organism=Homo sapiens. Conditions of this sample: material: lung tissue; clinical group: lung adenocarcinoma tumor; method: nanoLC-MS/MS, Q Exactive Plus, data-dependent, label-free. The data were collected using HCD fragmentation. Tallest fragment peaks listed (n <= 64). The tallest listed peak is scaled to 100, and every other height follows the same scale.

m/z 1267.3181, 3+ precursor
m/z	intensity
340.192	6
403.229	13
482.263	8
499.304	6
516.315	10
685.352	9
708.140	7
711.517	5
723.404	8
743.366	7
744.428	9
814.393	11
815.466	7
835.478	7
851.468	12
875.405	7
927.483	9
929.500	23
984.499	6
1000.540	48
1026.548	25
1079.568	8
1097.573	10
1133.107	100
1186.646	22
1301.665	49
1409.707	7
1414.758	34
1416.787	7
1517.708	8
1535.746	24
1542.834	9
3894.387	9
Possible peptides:
1) LEEVGSQALVAGSYMPPSTVLQQIDSVANADIINAAK, probability 90%
Mods: none; Elemental formula: C165H271N43O57S; Theoretical neutral mass: 3798.9350 Da; Precursor error: -0.7 ppm; Matched intensity: 82%; Protein: Cytochrome b-c1 complex subunit 2, mitochondrial (UQCRC2, P22695); Residues: 393-429; Taxon: Homo sapiens; Order not fixed by the main ion series: L1-Q7, G12-M15, P16-Q22, S26-V27, D31-I32, N34-K37
Fragment ions:
403.229 y4
482.263 internal PPSTV
516.315 y5
743.366 b7
744.428 y7
814.393 b8
815.466 y8
927.483 b9
929.500 y9
1000.540 y10
1026.548 b10
1079.568 b11-H2O
1097.573 b11
1133.107 y22++
1186.646 y12
1301.665 y13
1414.758 y14
1517.708 b15-H2O
1535.746 b15
1542.834 y15